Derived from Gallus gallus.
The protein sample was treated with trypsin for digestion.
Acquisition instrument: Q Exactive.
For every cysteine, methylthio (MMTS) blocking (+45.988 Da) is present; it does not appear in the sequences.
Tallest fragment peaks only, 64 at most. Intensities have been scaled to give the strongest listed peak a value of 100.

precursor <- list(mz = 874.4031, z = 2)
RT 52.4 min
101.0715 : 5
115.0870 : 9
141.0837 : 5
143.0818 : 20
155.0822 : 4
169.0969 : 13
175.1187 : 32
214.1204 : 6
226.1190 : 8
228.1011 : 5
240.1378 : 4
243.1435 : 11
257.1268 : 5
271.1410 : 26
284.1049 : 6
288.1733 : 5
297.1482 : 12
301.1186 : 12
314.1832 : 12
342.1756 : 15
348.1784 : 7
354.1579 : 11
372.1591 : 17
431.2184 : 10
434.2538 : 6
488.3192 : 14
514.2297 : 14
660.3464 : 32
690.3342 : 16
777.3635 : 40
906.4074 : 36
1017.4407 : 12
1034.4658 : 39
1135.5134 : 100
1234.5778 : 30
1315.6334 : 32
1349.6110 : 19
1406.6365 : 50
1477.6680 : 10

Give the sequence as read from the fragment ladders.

A precursor at m/z 874.4031 with charge 2+ means a neutral mass of 1746.792 Da.

The y ions, taken from the C-terminus, build up from water plus a proton (19.018):
y1 175.1187: +156.1009 = R
y? 690.3342: +515.2155 = unidentified residues
y? 777.3635: +87.0293 = S
y? 906.4074: +129.0439 = E
y? 1034.4658: +128.0584 = Q
y? 1135.5134: +101.0476 = T
y? 1234.5778: +99.0644 = V
y? 1349.6110: +115.0332 = D
y? 1406.6365: +57.0255 = G
y? 1477.6680: +71.0315 = A
Final y -> MH+: 270.13 = a gap that fits N + R (order open)

The b series goes from the N-terminus, and its starting value is a proton (1.007):
b2 143.0818: +142.0745 = perhaps A + A
b3 214.1204: +71.0386 = A
b4 271.1410: +57.0206 = G
b5 342.1756: +71.0346 = A
b7 514.2297: +172.0541 = a gap that fits D + G (order open)

Result: [142.0745]AGAGDVTQES[515.2155]R, incomplete where a mass is shown.

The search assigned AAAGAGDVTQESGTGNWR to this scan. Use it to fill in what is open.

Gap 142.0745 -> AA (142.074)
Gap 515.2155 -> GTGNW (515.213)
Calculated mass 1746.792 Da; observed 1746.792 Da.

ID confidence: almost certain
Matched peaks:
101.0715 imm(Q)
115.0870 a2
143.0818 b2
175.1187 y1
214.1204 b3
243.1435 a4
257.1268 int(AGAG)
271.1410 b4
314.1832 a5
342.1756 b5
514.2297 b7
690.3342 y6
777.3635 y7
906.4074 y8
1017.4407 y9-NH3
1034.4658 y9
1135.5134 y10
1234.5778 y11
1349.6110 y12
1406.6365 y13
1477.6680 y14